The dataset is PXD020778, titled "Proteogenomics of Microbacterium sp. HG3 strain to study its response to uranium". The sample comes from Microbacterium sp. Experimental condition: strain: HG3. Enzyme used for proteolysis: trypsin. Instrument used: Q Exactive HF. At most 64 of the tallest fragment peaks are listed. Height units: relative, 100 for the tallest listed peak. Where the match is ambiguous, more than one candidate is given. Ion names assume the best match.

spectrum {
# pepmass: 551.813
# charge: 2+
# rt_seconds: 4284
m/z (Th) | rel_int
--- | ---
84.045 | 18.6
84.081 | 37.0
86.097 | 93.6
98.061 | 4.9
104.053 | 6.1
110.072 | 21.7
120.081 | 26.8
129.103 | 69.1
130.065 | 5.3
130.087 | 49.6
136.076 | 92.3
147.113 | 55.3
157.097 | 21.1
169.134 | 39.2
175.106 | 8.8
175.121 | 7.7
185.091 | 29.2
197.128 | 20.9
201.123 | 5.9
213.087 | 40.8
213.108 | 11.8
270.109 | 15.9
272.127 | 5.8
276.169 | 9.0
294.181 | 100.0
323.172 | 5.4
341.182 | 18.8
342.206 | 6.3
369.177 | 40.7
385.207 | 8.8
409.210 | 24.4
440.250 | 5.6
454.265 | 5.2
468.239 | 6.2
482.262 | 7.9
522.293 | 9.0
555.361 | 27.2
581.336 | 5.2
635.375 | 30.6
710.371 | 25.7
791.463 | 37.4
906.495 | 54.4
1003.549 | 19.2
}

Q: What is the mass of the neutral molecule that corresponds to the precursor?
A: 1101.611 Da, the result of (m/z minus 1.00728) times 2.

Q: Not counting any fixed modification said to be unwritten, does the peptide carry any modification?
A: No.

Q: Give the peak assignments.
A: y1+ +K at 147.113, y2+ +F at 294.181, y3+ +D at 409.210, y4+ +I at 522.293, y5+ +L at 635.375, y7+ +GV at 791.463, y8+ +D at 906.495, y9+ +P at 1003.549, b2+ +VP at 197.128, b4+ +DG at 369.177, b6+ +VL at 581.336, y1-H2O+ at 129.103, y1-NH3+ at 130.087, y2-H2O+ at 276.169, a2+ at 169.134, a4+ at 341.182, int(GV) at 157.097, int(PD-CO) at 185.091, int(PD) at 213.087, int(PDG) at 270.109, int(DGV) at 272.127, int(DGVL) at 385.207, int(PDGVL) at 482.262, immonium K-NH3 at 84.081, immonium L/I at 86.097, immonium F at 120.081

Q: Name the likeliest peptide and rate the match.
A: {"VPDGVLIDFK": "confident"}

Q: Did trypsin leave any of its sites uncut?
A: Count: 0.

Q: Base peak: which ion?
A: The signal at m/z 294.181 is annotated y2+: the last 2 residues (FK), charge 1+.